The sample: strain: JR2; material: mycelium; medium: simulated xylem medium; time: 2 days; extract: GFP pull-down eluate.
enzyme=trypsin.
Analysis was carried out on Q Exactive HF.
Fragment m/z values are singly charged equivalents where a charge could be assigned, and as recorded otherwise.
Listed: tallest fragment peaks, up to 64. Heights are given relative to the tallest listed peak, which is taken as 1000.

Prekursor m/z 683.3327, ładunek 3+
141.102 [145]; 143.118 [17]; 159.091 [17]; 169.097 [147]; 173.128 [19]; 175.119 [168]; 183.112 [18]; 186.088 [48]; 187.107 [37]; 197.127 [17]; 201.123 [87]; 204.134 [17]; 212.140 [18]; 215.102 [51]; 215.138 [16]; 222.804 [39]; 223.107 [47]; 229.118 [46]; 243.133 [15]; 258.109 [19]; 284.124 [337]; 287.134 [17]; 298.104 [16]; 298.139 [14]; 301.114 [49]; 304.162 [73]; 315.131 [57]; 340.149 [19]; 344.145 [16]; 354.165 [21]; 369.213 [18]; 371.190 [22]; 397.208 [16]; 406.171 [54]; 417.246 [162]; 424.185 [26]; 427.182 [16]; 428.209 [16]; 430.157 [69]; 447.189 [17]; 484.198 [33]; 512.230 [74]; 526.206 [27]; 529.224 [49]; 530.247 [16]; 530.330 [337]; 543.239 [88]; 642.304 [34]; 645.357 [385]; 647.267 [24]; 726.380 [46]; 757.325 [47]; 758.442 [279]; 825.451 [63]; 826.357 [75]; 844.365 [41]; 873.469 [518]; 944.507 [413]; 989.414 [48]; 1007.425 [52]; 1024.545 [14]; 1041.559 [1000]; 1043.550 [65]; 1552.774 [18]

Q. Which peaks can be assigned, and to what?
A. 175.119 y1, 304.162 y2, 417.246 y3, 530.330 y4, 645.357 y5, 758.442 y6, 873.469 y7, 944.507 y8, 1041.559 y9, 215.102 b2, 529.224 b5, 642.304 b6, 844.365 b8, 1007.425 b9, 287.134 y2-NH3, 826.357 b8-H2O, 989.414 b9-H2O, 187.107 a2, 141.102 int. PA-CO, 169.097 int. PA, 186.088 int. GQ, 201.123 int. LD-CO, 215.138 int. EL-CO, 229.118 int. LD, 243.133 int. EL, 258.109 int. QE, 284.124 int. PAD, 301.114 int. DGQ, 315.131 int. GQE, 344.145 int. DLD, 371.190 int. QEL, 397.208 int. PADL, 430.157 int. DGQE, 447.189 int. YPAD

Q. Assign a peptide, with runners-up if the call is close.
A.
1) VDGQELDSYPADLDILER: 99%

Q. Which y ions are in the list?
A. y1, y2, y3, y4, y5, y6, y7, y8 and y9.

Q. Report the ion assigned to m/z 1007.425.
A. The signal at m/z 1007.425 corresponds to b9, namely the first 9 residues (VDGQELDSY), charge 1+.

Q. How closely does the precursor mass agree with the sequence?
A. Compared with the calculated m/z (683.3321), the error amounts to +0.8 ppm.